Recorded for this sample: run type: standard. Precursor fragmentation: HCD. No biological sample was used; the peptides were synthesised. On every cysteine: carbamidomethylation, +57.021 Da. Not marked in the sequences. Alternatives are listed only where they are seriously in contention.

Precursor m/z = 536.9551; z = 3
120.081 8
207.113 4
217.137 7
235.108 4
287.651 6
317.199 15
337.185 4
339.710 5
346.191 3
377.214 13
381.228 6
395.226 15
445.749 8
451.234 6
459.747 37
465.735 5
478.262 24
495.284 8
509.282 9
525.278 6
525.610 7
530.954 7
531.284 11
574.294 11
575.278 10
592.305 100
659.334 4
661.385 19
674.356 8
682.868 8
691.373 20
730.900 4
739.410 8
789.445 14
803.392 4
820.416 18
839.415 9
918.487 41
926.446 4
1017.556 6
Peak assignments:
y3 +TTR	377.214
y4 +T	478.262
y5 +N	592.305
y6 +V	691.373
y6++	346.191
y7 +E	820.416
y9++ +IQ	531.284
y11++ +RF	682.868
y12++ +L	739.410
b5	661.385
b6 +Q	789.445
b6++	395.226
b7 +E	918.487
b7++	459.747
b8 +V	1017.556
b8++	509.282
y5-H2O	574.294
y5-NH3	575.278
y5-H2O++	287.651
y6-H2O++	337.185
y7-NH3	803.392
y8-H2O++	465.735
y12-NH3++	730.900
b7-NH3++	451.234
a2	217.137
p-H2O+++	530.954
immonium F	120.081
Candidate: MLRFIQEVNTTTR
Match confidence: confident, 99%
Elemental formula: C69H117N21O21S; Theoretical neutral mass: 1607.8454 Da